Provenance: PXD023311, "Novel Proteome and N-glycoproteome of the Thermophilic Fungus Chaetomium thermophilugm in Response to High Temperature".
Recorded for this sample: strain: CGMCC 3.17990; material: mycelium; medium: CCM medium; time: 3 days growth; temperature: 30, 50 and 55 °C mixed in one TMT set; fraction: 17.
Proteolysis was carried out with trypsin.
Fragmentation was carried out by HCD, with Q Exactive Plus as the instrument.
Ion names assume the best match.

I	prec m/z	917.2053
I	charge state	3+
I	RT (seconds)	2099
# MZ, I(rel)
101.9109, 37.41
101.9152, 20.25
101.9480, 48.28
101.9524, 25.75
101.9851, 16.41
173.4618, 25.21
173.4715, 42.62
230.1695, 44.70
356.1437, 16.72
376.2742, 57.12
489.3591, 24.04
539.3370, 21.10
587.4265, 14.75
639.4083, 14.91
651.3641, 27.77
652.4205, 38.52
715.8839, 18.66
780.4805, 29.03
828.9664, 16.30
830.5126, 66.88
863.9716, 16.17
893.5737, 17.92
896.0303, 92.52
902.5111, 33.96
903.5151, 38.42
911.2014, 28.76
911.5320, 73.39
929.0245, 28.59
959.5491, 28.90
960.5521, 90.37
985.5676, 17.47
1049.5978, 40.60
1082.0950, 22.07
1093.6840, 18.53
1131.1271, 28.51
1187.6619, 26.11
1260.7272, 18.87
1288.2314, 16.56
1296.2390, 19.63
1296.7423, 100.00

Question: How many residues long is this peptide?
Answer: The peptide has 18 residues.

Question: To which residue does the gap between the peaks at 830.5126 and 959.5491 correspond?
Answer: The difference is 129.0365, which corresponds to glutamate (E), residue mass 129.0426.

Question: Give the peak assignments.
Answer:
230.17 → tag ion
376.27 → y1
489.36 → y2
587.43 → b1
651.36 → b8++
652.42 → y3
715.88 → b9++
780.48 → y4
828.97 → b11++
830.51 → b4
863.97 → b12-NH3++
896.03 → y13++
911.20 → precursor-H2O+++
911.53 → precursor-NH3+++
929.02 → b13++
959.55 → b5
960.55 → y14++
985.57 → b14++
1049.60 → b15++
1082.10 → y17++
1093.68 → y7
1131.13 → b16++
1187.66 → b17++

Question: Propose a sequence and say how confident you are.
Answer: [TMT6plex]-K[TMT6plex]GADEARDELLSLLQYLK[TMT6plex]
Conf.: very strong, 99%